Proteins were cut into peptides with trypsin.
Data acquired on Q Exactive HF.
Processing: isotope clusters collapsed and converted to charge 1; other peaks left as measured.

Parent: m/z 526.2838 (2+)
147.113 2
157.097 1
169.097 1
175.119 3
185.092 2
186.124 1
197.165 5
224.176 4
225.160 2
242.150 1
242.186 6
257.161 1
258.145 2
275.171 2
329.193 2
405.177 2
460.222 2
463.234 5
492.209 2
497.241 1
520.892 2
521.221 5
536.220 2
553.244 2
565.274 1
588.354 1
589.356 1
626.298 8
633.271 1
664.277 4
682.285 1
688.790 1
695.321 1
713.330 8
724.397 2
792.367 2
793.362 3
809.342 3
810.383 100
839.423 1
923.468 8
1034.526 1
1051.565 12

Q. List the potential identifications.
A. KLPSYGMQK (99%)

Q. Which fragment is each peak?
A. 147.113 [y1], 275.171 [y2], 463.234 [y4], 626.298 [y5], 713.330 [y6], 810.383 [y7], 923.468 [y8], 242.186 [b2], 257.161 [y2-H2O], 258.145 [y2-NH3], 695.321 [y6-H2O], 792.367 [y7-H2O], 793.362 [y7-NH3], 224.176 [b2-H2O], 225.160 [b2-NH3], 1051.565 [parent], 157.097 [PS-CO internal], 185.092 [PS internal], 405.177 [PSYG internal], 536.220 [PSYGM internal], 664.277 [PSYGMQ internal]

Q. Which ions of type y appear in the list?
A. y1, y2, y4, y5, y6, y7 and y8.